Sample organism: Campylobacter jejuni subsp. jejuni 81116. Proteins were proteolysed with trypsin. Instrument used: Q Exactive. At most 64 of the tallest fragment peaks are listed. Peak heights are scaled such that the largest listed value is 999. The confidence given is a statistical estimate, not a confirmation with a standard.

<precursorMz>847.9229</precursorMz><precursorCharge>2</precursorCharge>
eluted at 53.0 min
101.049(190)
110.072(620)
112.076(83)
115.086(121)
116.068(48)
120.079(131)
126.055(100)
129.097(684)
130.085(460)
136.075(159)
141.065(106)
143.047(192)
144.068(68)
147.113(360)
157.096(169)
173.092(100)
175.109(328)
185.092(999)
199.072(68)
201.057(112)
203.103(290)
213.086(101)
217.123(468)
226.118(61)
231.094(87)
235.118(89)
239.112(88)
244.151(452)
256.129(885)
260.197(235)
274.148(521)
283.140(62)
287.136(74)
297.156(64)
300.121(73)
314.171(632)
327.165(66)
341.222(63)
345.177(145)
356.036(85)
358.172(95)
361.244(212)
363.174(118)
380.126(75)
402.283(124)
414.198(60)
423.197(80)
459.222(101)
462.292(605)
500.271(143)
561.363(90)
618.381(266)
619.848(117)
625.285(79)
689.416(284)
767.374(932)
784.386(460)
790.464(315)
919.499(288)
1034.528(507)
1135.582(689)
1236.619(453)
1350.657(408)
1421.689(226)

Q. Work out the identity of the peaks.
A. 130.085 (y1-NH3); 147.113 (y1); 157.096 (internal GV); 173.092 (internal TA); 175.109 (a2); 185.092 (b2-H2O); 203.103 (b2); 256.129 (b3-H2O); 260.197 (y2); 287.136 (internal ANT); 327.165 (b4-H2O); 345.177 (b4); 358.172 (internal TAAN); 361.244 (y3); 459.222 (b5); 462.292 (y4); 561.363 (y5); 618.381 (y6); 689.416 (y7); 790.464 (y8); 919.499 (y9); 1034.528 (y10); 1135.582 (y11); 1236.619 (y12); 1350.657 (y13); 1421.689 (y14)

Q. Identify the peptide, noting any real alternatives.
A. TTAANTTDETAGVTTLK
Estimated probability: 0.99

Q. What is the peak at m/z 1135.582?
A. It is y11 at m/z 1135.582: the last 11 residues (TDETAGVTTLK), charge 1+.

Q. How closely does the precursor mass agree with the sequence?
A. m/z calculated: 847.9258. Resulting error: -3.4 ppm.

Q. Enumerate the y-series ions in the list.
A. y1, y2, y3, y4, y5, y6, y7, y8, y9, y10, y11, y12, y13 and y14.

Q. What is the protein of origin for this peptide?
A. Flagellin B (flaB, P22252), residues 468 to 484; it is shared, with other genes numbering 1.